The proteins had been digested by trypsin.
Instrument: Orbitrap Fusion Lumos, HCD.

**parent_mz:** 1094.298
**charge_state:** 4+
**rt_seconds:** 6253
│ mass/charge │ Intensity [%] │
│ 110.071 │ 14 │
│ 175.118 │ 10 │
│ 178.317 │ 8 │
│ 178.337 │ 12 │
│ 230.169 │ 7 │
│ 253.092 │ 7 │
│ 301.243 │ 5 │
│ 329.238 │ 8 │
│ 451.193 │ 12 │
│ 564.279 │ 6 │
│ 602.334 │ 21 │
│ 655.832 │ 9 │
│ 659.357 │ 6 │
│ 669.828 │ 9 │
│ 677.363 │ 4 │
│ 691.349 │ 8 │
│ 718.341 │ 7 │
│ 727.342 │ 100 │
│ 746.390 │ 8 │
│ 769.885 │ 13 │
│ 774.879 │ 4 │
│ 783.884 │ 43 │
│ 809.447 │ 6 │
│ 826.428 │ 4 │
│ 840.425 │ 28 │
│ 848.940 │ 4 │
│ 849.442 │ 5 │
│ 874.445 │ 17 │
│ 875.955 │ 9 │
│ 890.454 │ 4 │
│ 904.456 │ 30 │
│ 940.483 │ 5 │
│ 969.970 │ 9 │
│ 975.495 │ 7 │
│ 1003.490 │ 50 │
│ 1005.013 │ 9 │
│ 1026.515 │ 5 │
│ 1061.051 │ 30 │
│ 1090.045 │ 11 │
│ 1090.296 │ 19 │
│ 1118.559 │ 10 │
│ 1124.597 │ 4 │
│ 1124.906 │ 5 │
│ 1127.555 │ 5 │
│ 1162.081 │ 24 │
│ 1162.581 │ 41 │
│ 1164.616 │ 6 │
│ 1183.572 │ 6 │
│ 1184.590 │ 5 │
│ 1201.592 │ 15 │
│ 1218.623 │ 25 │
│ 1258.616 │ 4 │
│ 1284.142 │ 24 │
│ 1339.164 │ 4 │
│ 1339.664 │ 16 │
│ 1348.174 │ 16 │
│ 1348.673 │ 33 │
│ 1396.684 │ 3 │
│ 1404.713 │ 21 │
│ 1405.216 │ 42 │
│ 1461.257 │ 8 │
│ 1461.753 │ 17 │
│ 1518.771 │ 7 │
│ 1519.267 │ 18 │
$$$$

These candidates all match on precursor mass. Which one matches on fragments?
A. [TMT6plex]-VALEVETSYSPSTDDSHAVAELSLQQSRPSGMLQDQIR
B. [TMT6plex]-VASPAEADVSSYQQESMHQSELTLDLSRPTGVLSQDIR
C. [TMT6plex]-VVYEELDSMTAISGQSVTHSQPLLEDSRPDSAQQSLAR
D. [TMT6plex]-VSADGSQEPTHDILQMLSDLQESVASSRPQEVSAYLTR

Choice D, [TMT6plex]-VSADGSQEPTHDILQMLSDLQESVASSRPQEVSAYLTR.

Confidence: almost certain
Fragment assignments: {"imm(H)": 110.07, "y1+": 175.12, "cleaved tag": 230.17, "internal-HD": 253.09, "a1+": 301.24, "b1+": 329.24, "internal-PTHD": 451.19, "internal-PTHDI": 564.28, "b4+": 602.33, "b5+": 659.36, "b11++": 669.83, "internal-PTHDIL": 677.36, "b12-H2O++": 718.34, "b12++": 727.34, "b6+": 746.39, "b13-H2O++": 774.88, "b13++": 783.88, "y7+": 809.45, "b14++": 840.43, "b7+": 874.45, "y16++": 875.96, "b15++": 904.46, "y17++": 940.48, "b16++": 969.97, "a8+": 975.50, "b8+": 1003.49, "b17++": 1026.52, "y19++": 1061.05, "precursor-NH3++++": 1090.05, "precursor-NH3++++ isotope": 1090.30, "y20++": 1118.56, "b19++": 1127.56, "y21++": 1162.08, "y21++ isotope": 1162.58, "b10-H2O+": 1183.57, "b10+": 1201.59, "y22++": 1218.62, "y23++": 1284.14, "y24-H2O++": 1339.16, "y24-NH3++": 1339.66, "y24++": 1348.17, "y24++ isotope": 1348.67, "b24-H2O++": 1396.68, "y25++": 1404.71, "y25++ isotope": 1405.22, "y26++": 1461.26, "y26++ isotope": 1461.75, "y27++": 1518.77, "y27++ isotope": 1519.27}